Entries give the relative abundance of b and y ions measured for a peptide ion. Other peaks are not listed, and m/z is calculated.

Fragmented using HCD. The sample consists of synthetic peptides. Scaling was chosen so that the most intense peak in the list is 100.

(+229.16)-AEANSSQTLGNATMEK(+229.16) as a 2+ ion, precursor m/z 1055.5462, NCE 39
301.207 44 b1
376.276 87 y1
430.250 100 b2
501.287 44 b3
505.318 43 y2
615.330 56 b4
636.359 41 y3
702.362 35 b5
737.406 37 y4
789.394 25 b6
808.444 29 y5
917.453 38 b7
922.487 16 y6
979.508 55 y7
1018.500 35 b8
1092.592 23 y8
1131.584 19 b9
1188.606 10 b10
1193.640 18 y9
1302.649 15 b11
1321.698 6 y10
1373.686 9 b12
1408.730 8 y11
1474.734 5 b13
1495.762 6 y12
1609.805 4 y13
1680.842 3 y14
1734.817 2 b15

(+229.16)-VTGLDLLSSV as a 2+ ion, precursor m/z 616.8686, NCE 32
118.086 7 y1
205.118 31 y2
292.150 9 y3
329.239 6 b1
430.286 5 b2
487.308 6 b3
600.392 11 b4
715.419 95 b5
828.503 100 b6
941.587 36 b7
1028.619 11 b8

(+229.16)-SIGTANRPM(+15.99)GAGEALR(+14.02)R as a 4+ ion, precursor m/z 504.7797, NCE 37
175.119 55 y1
229.664 2 y3++
265.182 100 y4++
317.202 14 b1
329.703 3 y5++
345.236 4 y2
358.214 5 y6++
363.194 8 y10+++
393.733 8 y7++
422.243 32 y8++
430.286 17 b2
458.320 3 y3
465.272 39 b7++
487.308 30 b3
495.761 7 y9++
513.798 4 b8++
529.357 5 y4
529.611 6 y15+++
544.287 23 y10++
567.306 6 y16+++
587.316 4 b9++
588.355 30 b4
614.667 14 b16+++
615.827 10 b10++
651.345 7 b11++
659.393 19 b5
679.359 3 y12++
679.856 7 b12++
744.377 19 b13++
773.435 9 b6
779.896 3 b14++
793.913 6 y15++
850.455 3 y16++

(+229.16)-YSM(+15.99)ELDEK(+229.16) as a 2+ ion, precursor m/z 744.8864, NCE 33
376.276 41 y1
393.234 49 b1
480.266 19 b2
505.318 100 y2
620.345 17 y3
627.301 3 b3
733.429 16 y4
756.344 7 b4
862.472 8 y5
869.428 3 b5
984.455 12 b6
1009.507 2 y6
1096.539 6 y7
1113.497 3 b7

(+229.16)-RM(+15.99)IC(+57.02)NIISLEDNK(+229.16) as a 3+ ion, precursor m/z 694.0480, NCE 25
367.698 4 y4++
376.276 20 y1
460.736 15 b5++
467.756 6 y6++
490.319 58 y2
517.278 49 b6++
524.298 5 y7++
573.820 100 b7++
605.346 59 y3
617.336 58 b8++
673.878 36 b9++
734.388 73 y4
738.399 52 b10++
795.913 59 b11++
847.472 29 y5
852.934 5 b12++
934.504 93 y6
1033.548 9 b6
1047.588 29 y7
1146.632 11 b7
1233.665 5 b8

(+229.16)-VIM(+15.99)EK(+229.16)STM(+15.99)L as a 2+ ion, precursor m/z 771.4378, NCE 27
279.137 7 y2
329.239 100 b1
442.323 47 b2
538.333 26 b5++
581.849 16 b6++
589.358 9 b3
607.322 7 y8++
632.373 47 b7++
705.891 74 b8++
718.401 41 b4
824.475 18 y5
953.518 10 y6
1100.553 12 y7
1213.637 26 y8

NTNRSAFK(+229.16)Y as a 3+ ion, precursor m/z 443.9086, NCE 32
182.081 56 y1
216.098 4 b2
343.707 8 y3++
500.793 11 y6++
539.339 100 y2
557.814 72 y7++
574.822 32 b8++
608.338 60 y8++
644.311 27 b6
686.407 35 y3
757.445 10 y4
791.379 3 b7
844.477 10 y5

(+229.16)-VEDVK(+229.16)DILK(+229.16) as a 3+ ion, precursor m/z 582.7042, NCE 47
329.239 35 b1
376.276 72 y1
458.281 26 b2
489.360 39 y2
515.321 3 b5++
537.868 4 y5++
572.834 51 b6++
573.308 100 b3
587.402 11 y6++
602.444 32 y3
629.376 6 b7++
644.916 4 y7++
672.377 15 b4
685.918 3 b8++
709.437 3 y8++
717.471 18 y4
1144.661 3 b6

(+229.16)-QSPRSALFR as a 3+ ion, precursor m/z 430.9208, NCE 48
120.081 100 imm F
175.119 74 y1
322.187 15 y2
349.711 19 b4++
358.229 56 b1
393.227 11 b5++
423.751 3 y7++
428.746 7 b6++
435.271 8 y3
445.261 34 b2
467.267 1 y8++
506.309 7 y4
542.314 2 b3
593.341 15 y5
785.447 3 b5

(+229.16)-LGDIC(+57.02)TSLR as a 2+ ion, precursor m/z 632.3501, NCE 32
175.119 49 y1
288.203 4 y2
343.254 26 b1
375.235 5 y3
400.276 5 b2
476.283 4 y4
515.303 95 b3
628.387 23 b4
636.313 5 y5
749.397 100 y6
788.417 18 b5
864.424 6 y7
889.465 13 b6
921.446 45 y8
976.497 31 b7
1089.581 20 b8

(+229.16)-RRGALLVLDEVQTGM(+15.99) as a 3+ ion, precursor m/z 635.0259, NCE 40
166.053 48 y1
223.075 26 y2
324.122 6 y3
335.719 2 b4++
386.271 3 b1
392.261 2 b5++
448.803 7 b6++
498.337 14 b7++
554.879 9 b8++
612.393 100 b9++
676.914 38 b10++
726.448 7 b11++
790.478 7 b12++

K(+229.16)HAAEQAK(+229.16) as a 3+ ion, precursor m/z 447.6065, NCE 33
248.166 100 b2++
283.684 73 b3++
319.203 21 b4++
376.276 24 y1
383.724 24 b5++
447.313 46 y2
447.753 16 b6++
483.272 4 b7++
495.324 22 b2
566.361 6 b3
575.371 24 y3
704.414 21 y4
775.451 19 y5
846.488 7 y6

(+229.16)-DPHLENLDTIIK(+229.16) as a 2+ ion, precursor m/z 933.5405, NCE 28
345.197 100 b1
376.276 37 y1
489.360 18 y2
579.309 13 b3
602.444 7 y3
692.393 17 b4
703.492 36 y4
761.446 69 y11++
818.518 10 y5
821.435 12 b5
931.603 6 y6
1045.646 13 y7
1048.562 7 b7
1163.589 18 b8
1174.688 14 y8
1264.637 4 b9
1287.772 10 y9
1377.721 6 b10
1490.805 8 b11
1521.884 25 y11